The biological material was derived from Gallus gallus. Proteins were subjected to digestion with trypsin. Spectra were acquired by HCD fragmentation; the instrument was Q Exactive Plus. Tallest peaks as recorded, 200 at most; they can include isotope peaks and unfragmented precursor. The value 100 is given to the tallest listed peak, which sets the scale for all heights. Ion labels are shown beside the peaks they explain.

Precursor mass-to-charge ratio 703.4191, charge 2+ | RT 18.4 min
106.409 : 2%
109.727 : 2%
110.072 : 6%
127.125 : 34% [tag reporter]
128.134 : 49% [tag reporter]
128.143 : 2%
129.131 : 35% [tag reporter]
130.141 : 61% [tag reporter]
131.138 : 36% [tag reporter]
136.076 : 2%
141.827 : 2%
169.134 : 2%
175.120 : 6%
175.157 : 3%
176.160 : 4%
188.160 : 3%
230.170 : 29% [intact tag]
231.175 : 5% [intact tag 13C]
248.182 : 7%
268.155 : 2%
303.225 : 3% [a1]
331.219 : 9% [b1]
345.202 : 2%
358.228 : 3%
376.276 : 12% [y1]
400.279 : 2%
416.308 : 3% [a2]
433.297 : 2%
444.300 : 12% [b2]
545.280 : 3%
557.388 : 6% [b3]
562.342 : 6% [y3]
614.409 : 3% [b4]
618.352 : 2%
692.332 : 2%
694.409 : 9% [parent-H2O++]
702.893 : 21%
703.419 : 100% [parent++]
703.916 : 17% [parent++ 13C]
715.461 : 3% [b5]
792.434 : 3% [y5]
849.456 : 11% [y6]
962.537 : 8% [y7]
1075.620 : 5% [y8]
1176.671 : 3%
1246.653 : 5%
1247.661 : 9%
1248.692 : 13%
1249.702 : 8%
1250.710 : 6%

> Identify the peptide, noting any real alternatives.
[TMT6plex]-TIIGTEGEK[TMT6plex]
Est. probability: 99%

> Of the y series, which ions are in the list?
y1, y3, y5, y6, y7 and y8.

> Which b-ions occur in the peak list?
b1, b2, b3, b4 and b5.